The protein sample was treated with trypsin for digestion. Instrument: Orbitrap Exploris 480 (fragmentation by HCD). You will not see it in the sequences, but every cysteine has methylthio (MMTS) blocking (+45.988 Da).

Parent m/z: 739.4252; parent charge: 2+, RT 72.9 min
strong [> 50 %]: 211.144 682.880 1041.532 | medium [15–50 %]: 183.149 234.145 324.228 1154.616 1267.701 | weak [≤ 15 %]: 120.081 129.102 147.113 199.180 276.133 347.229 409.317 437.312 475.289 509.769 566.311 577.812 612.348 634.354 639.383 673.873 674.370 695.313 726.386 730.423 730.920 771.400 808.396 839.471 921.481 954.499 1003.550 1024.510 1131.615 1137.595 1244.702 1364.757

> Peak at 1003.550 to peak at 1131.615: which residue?
It works out to 128.065, which fits glutamine (Q) (residue mass 128.059).

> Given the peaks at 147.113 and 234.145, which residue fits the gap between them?
The gap equals 87.032 and corresponds to serine (S), which has a residue mass of 87.032.

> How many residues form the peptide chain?
Residue count: 13.

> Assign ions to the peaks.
[(147.113, "y1 +K"), (234.145, "y2 +S"), (347.229, "y3 +I"), (475.289, "y4 +Q"), (612.348, "y5 +H"), (726.386, "y6 +N"), (839.471, "y7 +L"), (954.499, "y8 +D"), (1041.532, "y9 +S"), (1154.616, "y10 +L"), (577.812, "y10^2"), (1267.701, "y11 +L"), (634.354, "y11^2"), (1364.757, "y12 +P"), (682.880, "y12^2"), (211.144, "b2 +IP"), (324.228, "b3 +L"), (437.312, "b4 +L"), (1003.550, "b9"), (1131.615, "b10 +Q"), (566.311, "b10^2"), (1244.702, "b11 +I"), (129.102, "y1-18"), (1024.510, "y9-17"), (1137.595, "y10-17"), (673.873, "y12-18^2"), (674.370, "y12-17^2"), (183.149, "a2"), (409.317, "a4"), (730.423, "parent-18^2"), (730.920, "parent-18^2 isotope")]

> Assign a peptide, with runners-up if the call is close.
- IPLLSDLNHQISK 0.99

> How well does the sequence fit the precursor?
A theoretical m/z of 739.4223 puts the error at +3.9 ppm.

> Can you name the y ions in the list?
y1, y2, y3, y4, y5, y6, y7, y8, y9, y10, y11 and y12.